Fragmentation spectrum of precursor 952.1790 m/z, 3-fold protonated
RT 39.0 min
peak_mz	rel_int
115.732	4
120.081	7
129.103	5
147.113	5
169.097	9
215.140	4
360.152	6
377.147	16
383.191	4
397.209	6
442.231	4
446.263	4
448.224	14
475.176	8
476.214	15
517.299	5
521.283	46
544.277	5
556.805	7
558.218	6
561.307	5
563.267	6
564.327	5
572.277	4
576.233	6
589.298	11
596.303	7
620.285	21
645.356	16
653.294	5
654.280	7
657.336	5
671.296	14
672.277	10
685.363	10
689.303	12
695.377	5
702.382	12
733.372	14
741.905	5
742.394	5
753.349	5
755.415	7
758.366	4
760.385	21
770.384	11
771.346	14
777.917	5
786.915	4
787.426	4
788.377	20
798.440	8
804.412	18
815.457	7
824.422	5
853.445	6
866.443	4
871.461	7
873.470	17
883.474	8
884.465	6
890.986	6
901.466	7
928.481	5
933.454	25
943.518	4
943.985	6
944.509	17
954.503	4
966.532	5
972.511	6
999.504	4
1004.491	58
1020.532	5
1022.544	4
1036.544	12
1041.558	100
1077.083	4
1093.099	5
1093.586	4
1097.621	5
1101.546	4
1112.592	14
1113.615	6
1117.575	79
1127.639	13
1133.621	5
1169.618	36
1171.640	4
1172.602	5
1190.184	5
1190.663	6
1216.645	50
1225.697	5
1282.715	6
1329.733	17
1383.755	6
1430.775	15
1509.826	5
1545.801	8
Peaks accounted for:
147.113	y(1)
446.263	y(4)
517.299	y(5)
645.356	y(7)
760.385	y(8)
873.470	y(9)
1041.558	y(11)
521.283	y(11)++
1112.592	y(12)
556.805	y(12)++
1169.618	y(13)
1282.715	y(14)
1383.755	y(15)
1020.532	y(21)++
1077.083	y(22)++
1133.621	y(23)++
377.147	b(3)
476.214	b(4)
589.298	b(5)
702.382	b(6)
815.457	b(7)
944.509	b(8)
786.915	b(14)++
129.103	y(1)-H2O
572.277	b(5)-NH3
685.363	b(6)-NH3
798.440	b(7)-NH3
777.917	b(14)-H2O++
561.307	a(5)
397.209	internal-PAID
442.231	internal-DNVL
120.081	imm F
Proposed sequence: FDNVLLLENGKDITIGAPAIDGAAVEAK - 99%
Elemental formula: C127H208N32O42 | Precursor error: +1.0 ppm | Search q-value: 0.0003 | Protein: Large ribosomal subunit protein bL21 (rplU, F0RE87) | Observed mass: 2853.515 Da | Order not shown by the fragments: F1-N3, N9-I13, P18-A19, G22-A23, V25-A27

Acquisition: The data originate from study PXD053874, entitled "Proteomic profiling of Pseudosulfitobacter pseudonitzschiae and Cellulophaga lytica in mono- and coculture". Species in the dataset: Cellulophaga lytica and Pseudosulfitobacter pseudonitzschiae. Sample conditions: material: cells from agar colonies; medium: RMAR agar (1.2% agar). The proteins were cleaved with trypsin. Measured on Orbitrap Exploris 480 (HCD).